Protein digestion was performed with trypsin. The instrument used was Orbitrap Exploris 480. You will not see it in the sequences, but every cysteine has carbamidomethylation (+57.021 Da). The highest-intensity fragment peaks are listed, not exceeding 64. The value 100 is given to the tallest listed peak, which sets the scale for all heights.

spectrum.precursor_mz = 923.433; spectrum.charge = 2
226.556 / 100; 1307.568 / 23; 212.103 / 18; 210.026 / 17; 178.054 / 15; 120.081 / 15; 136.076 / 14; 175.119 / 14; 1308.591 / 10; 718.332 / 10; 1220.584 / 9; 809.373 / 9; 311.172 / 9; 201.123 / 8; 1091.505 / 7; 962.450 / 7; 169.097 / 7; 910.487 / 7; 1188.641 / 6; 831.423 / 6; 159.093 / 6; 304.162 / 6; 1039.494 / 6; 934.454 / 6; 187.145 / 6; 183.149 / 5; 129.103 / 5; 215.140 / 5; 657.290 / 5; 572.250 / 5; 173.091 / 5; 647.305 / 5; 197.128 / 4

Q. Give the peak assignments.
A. [(175.119, "y1+ +R"), (304.162, "y2+ +E"), (647.305, "y5+ +DLD"), (718.332, "y6+ +A"), (831.423, "y7+ +L"), (962.450, "y8+ +M"), (1091.505, "y9+ +E"), (1307.568, "y11+ +SE"), (809.373, "y14++ +PNV"), (201.123, "a2+"), (311.172, "internal-PNV")]

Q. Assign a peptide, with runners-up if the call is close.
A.
  DIPNVSEEMLADLDER [99%]

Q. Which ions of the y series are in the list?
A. y1, y2, y5, y6, y7, y8, y9, y11 and y14.